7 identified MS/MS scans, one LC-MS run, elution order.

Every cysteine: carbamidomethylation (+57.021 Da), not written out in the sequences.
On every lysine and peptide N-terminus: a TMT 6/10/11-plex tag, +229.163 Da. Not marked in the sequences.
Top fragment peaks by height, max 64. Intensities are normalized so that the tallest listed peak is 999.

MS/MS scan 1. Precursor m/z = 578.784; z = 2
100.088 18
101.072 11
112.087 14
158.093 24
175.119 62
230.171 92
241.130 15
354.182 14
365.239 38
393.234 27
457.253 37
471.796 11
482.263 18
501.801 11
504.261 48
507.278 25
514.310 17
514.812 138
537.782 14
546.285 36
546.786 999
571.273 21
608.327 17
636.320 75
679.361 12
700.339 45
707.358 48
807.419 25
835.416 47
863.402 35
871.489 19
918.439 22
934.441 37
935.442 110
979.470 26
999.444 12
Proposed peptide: YGGEAQM[+15.9949]R
Confidence: confident, 99%
Runners-up: none close
Mods: oxidation on M7
Ion assignments: 175.119: y1, 393.234: b1, 507.278: b3, 636.320: b4, 707.358: b5, 835.416: b6, 158.093: y1-NH3, 457.253: y4-CH4SO, 700.339: y7-CH4SO, 365.239: a1, 608.327: a4, 679.361: a5, 807.419: a6, 546.786: prec-CH4SO(2+), 101.072: immonium Q, 112.087: immonium R-NH3, 230.171: tag ion

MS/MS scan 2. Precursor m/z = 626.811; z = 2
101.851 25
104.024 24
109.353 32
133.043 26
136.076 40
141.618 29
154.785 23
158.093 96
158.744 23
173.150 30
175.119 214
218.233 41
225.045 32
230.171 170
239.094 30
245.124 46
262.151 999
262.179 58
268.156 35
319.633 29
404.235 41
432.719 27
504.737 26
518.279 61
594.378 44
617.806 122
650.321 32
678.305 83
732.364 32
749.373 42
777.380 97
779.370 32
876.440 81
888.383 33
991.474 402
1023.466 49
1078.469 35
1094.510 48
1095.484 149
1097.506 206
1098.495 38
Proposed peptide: SSNCVVDSR
Confidence: confident, 99%
Runners-up: none close
Mods: only the fixed ones
Ion assignments: 175.119: y1, 262.151: y2, 404.235: b2, 518.279: b3, 678.305: b4, 777.380: b5, 876.440: b6, 991.474: b7, 158.093: y1-NH3, 245.124: y2-NH3, 617.806: prec-H2O(2+), 133.043: immonium C(cam), 230.171: tag ion

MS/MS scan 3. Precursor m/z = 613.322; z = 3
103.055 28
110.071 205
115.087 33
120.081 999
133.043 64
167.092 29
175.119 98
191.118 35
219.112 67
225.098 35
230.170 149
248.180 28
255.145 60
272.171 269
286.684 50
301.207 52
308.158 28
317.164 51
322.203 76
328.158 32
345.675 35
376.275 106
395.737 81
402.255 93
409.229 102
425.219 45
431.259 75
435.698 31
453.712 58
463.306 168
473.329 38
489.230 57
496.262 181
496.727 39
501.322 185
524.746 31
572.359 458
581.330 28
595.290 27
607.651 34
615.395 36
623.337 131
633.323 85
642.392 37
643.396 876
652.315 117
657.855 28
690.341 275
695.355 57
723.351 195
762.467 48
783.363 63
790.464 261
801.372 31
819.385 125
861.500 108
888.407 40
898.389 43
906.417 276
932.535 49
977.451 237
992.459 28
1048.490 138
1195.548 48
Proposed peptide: ATVAAFAASEGHSHPR
Confidence: confident, 99%
Runners-up: none close
Mods: only the fixed ones
Ion assignments: 175.119: y1, 272.171: y2, 409.229: y3, 496.262: y4, 633.323: y5, 317.164: y5(2+), 690.341: y6, 345.675: y6(2+), 819.385: y7, 906.417: y8, 453.712: y8(2+), 977.451: y9, 489.230: y9(2+), 1048.490: y10, 524.746: y10(2+), 1195.548: y11, 301.207: b1, 402.255: b2, 501.322: b3, 572.359: b4, 643.396: b5, 790.464: b6, 861.500: b7, 932.535: b8, 255.145: y2-NH3, 308.158: y5-H2O(2+), 801.372: y7-H2O, 888.407: y8-H2O, 473.329: a3, 762.467: a6, 607.651: prec-NH3(3+), 191.118: internal-AF-CO, 219.112: internal-AF, 225.098: internal-HS, 110.071: immonium H, 120.081: immonium F, 230.170: tag ion
Likely interfering peptide: DSYGAM[+15.9949]ADCCSK (3+, m/z 613.61): 376.275: y1, 463.306: y2, 595.290: b3, 623.337: y3, 652.315: b4, 723.351: b5, 783.363: y4, 898.389: y5

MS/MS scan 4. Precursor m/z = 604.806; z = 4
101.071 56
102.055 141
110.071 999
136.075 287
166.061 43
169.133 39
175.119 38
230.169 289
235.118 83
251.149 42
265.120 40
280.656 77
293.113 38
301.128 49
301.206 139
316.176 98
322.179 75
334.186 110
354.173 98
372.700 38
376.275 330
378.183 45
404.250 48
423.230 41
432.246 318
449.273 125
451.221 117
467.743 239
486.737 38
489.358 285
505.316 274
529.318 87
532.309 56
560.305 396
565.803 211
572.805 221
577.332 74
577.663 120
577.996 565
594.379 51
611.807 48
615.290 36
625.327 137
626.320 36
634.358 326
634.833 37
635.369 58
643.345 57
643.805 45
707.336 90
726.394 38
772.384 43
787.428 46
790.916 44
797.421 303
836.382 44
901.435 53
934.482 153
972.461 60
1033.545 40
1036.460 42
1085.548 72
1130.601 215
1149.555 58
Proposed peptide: AMQM[+15.9949]EEALHPVHYEEK
Confidence: confident, 99%
Runners-up: none close
Mods: oxidation on M4
Ion assignments: 376.275: y1, 505.316: y2, 634.358: y3, 797.421: y4, 934.482: y5, 467.743: y5(2+), 1033.545: y6, 1130.601: y7, 565.803: y7(2+), 726.394: y10(2+), 790.916: y11(2+), 301.206: b1, 432.246: b2, 560.305: b3, 707.336: b4, 836.382: b5, 1036.460: b7, 1149.555: b8, 643.805: b9(2+), 625.327: y8-H2O(2+), 643.345: b4-CH4SO, 772.384: b5-CH4SO, 972.461: b7-CH4SO, 1085.548: b8-CH4SO, 404.250: a2, 532.309: a3, 235.118: internal-HP, 251.149: internal-LH, 265.120: internal-YE-CO, 293.113: internal-YE, 301.128: internal-HY, 334.186: internal-HPV, 101.071: immonium Q, 102.055: immonium E, 110.071: immonium H, 136.075: immonium Y, 230.169: tag ion

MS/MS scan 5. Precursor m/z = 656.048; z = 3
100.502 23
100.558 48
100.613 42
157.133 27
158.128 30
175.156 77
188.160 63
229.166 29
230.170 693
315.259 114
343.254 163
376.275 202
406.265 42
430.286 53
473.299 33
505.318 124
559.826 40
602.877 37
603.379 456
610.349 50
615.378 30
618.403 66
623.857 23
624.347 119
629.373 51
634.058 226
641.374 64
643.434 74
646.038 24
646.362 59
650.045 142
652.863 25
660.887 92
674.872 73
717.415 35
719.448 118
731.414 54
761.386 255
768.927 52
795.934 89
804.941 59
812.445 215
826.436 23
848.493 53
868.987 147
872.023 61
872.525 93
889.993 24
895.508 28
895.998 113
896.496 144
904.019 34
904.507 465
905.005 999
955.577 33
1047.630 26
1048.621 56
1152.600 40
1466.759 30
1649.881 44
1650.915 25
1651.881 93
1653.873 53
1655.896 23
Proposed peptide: LSSEDKETIEK
Confidence: confident, 99%
Runners-up: none close
Mods: only the fixed ones
Ion assignments: 376.275: y1, 505.318: y2, 618.403: y3, 719.448: y4, 848.493: y5, 603.379: y6(2+), 660.887: y7(2+), 768.927: y9(2+), 812.445: y10(2+), 343.254: b1, 430.286: b2, 646.362: b4, 761.386: b5, 559.826: b6(2+), 624.347: b7(2+), 674.872: b8(2+), 731.414: b9(2+), 795.934: b10(2+), 315.259: a1, 650.045: prec-H2O(3+), 230.170: tag ion

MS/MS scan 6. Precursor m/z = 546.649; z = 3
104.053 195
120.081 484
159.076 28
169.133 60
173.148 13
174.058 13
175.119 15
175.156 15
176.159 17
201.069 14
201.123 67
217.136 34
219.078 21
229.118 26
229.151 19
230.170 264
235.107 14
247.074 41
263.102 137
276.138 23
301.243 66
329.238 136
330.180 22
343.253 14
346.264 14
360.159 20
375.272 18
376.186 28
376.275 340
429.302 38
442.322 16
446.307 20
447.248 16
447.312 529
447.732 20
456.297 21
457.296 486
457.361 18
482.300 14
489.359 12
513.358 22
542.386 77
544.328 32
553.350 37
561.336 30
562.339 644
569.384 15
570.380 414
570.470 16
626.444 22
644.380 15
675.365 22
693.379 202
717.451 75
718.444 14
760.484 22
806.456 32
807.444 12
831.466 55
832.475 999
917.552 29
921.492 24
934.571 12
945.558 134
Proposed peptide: VQIFDLMDAK
Confidence: confident, 99%
Runners-up: none close
Mods: only the fixed ones
Ion assignments: 376.275: y1, 447.312: y2, 562.339: y3, 693.379: y4, 806.456: y5, 921.492: y6, 329.238: b1, 457.296: b2, 570.380: b3, 717.451: b4, 832.475: b5, 945.558: b6, 544.328: y3-H2O, 675.365: y4-H2O, 553.350: b3-NH3, 301.243: a1, 429.302: a2, 542.386: a3, 201.123: internal-DL-CO, 219.078: internal-MD-CO, 229.118: internal-DL, 235.107: internal-FD-CO, 247.074: internal-MD, 263.102: internal-FD, 360.159: internal-DLM, 376.186: internal-IFD, 104.053: immonium M, 120.081: immonium F, 230.170: tag ion

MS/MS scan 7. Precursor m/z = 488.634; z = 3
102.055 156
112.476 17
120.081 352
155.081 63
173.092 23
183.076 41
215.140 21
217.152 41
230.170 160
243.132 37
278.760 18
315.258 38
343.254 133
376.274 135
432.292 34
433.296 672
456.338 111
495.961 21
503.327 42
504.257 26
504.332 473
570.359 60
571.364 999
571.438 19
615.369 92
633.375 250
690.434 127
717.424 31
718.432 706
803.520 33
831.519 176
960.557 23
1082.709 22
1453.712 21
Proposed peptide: LIDFLEAGK
Confidence: confident, 99%
Runners-up: none close
Mods: only the fixed ones
Ion assignments: 376.274: y1, 433.296: y2, 217.152: y2(2+), 504.332: y3, 633.375: y4, 343.254: b1, 456.338: b2, 571.364: b3, 718.432: b4, 831.519: b5, 960.557: b6, 615.369: y4-H2O, 315.258: a1, 690.434: a4, 803.520: a5, 215.140: internal-LE-CO, 243.132: internal-LE, 102.055: immonium E, 120.081: immonium F, 230.170: tag ion

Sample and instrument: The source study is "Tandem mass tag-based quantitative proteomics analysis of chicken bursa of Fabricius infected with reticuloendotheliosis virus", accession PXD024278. The origin of the sample is Gallus gallus. The study examines how reticuloendotheliosis virus infection changes the proteome of the chicken bursa of Fabricius over time. Uninfected control chickens were compared with chickens 7, 14, 21 and 28 days after intraperitoneal infection, three chickens per group, using TMT labelling with all groups pooled in each multiplexed set. Experimental condition: strain: specific-pathogen-free chicken; material: bursa of Fabricius; fraction: 5. Digestion was done with trypsin. Acquired on Q Exactive Plus with HCD.